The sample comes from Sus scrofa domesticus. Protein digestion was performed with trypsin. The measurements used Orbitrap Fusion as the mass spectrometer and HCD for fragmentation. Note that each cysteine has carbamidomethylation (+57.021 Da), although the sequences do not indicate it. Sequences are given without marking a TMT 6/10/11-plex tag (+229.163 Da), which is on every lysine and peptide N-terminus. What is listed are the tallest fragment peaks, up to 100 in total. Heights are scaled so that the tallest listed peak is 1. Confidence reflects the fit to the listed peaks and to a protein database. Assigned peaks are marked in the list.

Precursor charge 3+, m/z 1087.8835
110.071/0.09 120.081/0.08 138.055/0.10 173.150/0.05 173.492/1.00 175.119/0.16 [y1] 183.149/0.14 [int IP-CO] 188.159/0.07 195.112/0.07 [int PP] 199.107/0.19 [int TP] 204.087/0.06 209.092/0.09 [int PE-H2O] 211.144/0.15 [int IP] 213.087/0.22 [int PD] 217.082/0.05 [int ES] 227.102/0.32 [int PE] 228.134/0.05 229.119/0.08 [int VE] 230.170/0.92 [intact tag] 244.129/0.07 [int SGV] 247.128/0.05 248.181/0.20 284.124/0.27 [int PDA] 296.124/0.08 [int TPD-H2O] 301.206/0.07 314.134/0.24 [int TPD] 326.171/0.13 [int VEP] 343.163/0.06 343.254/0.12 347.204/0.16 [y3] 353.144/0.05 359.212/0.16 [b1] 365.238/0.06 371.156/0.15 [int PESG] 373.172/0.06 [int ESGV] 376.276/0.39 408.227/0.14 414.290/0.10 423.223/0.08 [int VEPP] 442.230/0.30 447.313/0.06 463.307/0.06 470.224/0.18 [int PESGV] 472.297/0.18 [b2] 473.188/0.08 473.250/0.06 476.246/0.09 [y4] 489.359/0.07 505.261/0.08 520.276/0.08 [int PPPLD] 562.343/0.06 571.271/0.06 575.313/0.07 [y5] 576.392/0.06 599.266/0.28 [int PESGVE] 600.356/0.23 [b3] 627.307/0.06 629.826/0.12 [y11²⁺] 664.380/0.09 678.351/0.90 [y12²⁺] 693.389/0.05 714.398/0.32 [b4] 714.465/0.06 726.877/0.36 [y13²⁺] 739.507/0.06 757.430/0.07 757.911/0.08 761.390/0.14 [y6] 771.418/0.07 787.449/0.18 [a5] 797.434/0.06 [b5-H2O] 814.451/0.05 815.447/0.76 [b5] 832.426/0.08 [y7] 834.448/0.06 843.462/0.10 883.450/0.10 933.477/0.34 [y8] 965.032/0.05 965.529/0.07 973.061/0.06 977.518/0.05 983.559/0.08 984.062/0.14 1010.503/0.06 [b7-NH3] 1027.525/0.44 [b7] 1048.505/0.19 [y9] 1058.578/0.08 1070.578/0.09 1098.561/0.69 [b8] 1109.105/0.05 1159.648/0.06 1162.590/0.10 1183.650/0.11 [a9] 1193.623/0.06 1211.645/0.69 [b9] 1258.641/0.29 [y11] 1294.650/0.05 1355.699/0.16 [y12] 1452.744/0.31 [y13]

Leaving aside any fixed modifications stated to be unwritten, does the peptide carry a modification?
No, nothing to report.

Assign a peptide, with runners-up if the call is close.
ELQNTPDAIPESGVEPPPLDTAWVEATR, secure, 99%

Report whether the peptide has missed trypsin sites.
Zero.

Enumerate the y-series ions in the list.
y1, y3, y4, y5, y6, y7, y8, y9, y11, y12 and y13.

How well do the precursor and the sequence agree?
The computed m/z is 1087.8874; the error is therefore -3.6 ppm.